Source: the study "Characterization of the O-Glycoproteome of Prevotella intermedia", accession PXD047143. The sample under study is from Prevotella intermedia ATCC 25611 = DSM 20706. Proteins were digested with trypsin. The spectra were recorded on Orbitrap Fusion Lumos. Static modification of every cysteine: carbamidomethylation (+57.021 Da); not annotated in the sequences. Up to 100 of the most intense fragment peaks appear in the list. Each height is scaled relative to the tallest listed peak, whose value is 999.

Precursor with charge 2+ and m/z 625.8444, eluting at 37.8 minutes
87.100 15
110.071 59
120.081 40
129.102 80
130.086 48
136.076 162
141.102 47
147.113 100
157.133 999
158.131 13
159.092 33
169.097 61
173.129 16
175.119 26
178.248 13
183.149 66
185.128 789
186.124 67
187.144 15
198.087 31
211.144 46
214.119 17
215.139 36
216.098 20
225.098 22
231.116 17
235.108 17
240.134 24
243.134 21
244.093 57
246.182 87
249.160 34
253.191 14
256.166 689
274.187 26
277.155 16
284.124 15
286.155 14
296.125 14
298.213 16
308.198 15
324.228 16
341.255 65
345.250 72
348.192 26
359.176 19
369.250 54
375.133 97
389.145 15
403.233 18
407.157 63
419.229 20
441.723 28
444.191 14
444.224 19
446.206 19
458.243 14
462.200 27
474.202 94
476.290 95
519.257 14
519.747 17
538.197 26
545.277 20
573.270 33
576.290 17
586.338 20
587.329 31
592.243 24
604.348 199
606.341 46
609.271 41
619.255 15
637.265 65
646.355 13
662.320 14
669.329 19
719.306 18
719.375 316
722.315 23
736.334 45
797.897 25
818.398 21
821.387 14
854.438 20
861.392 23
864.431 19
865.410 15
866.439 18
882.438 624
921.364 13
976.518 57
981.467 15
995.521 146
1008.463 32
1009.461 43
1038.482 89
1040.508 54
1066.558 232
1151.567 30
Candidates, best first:
1. AIAIYDQMVVK, 99%
Modifications: none
Elemental formula: C57H95N13O16S
Calculated monoisotopic mass: 1249.6740 Da
Share of listed intensity explained: 74%
Bond coverage: 9 of 10
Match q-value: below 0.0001
Neutral mass: 1249.674 Da
Order not fixed by the main ion series: A1-I2
Ions assigned: 129.102 is y1-H2O | 130.086 is y1-NH3 | 136.076 is Imm-Y | 147.113 is y1 | 157.133 is a2 | 185.128 is b2 | 216.098 is DQ-CO internal | 231.116 is MV internal | 244.093 is DQ internal | 246.182 is y2 | 249.160 is IY-CO internal | 256.166 is b3 | 277.155 is IY internal | 298.213 is IAI internal | 341.255 is a4 | 345.250 is y3 | 348.192 is AIY internal | 359.176 is QMV internal | 369.250 is b4 | 375.133 is DQM internal | 407.157 is YDQ internal | 441.723 is y7++ | 458.243 is QMVV internal | 474.202 is DQMV internal | 476.290 is y4 | 538.197 is YDQM internal | 604.348 is y5 | 719.375 is y6 | 864.431 is y7-H2O | 865.410 is y7-NH3 | 882.438 is y7 | 995.521 is y8 | 1066.558 is y9